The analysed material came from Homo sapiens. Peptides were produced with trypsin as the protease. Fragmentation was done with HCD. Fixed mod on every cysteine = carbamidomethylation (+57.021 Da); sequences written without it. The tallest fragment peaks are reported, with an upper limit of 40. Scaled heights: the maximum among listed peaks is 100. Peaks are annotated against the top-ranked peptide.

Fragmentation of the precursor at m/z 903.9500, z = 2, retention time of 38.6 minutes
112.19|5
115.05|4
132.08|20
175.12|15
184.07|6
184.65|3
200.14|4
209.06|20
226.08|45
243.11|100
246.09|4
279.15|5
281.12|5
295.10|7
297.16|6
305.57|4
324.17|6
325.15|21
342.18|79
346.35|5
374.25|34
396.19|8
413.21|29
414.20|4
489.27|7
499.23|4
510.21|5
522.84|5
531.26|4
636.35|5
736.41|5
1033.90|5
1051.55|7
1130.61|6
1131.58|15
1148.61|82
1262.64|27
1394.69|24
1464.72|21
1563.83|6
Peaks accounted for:
| m/z | ion |
|---|---|
| 175.12 | y1 +R |
| 374.25 | y3 +AK |
| 489.27 | y4 +D |
| 636.35 | y5 +F |
| 1051.55 | y9 |
| 1148.61 | y10 +P |
| 1262.64 | y11 +N |
| 1464.72 | y13 +AM |
| 243.11 | b2 +NQ |
| 342.18 | b3 +V |
| 413.21 | b4 +A |
| 1131.58 | y10-NH3 |
| 226.08 | b2-NH3 |
| 324.17 | b3-H2O |
| 325.15 | b3-NH3 |
| 396.19 | b4-NH3 |
| 200.14 | internal-AK |
| 246.09 | internal-MN |
Call: NQVAMNPTNTVFDAKR via the M+1 peak, 90%
Calculated monoisotopic mass: 1804.8890 Da
Matched intensity: 76%
Bonds covered: 10 of 15
Source protein: Heat shock cognate 71 kDa protein (HSPA8, P11142)
Protein positions: 57-72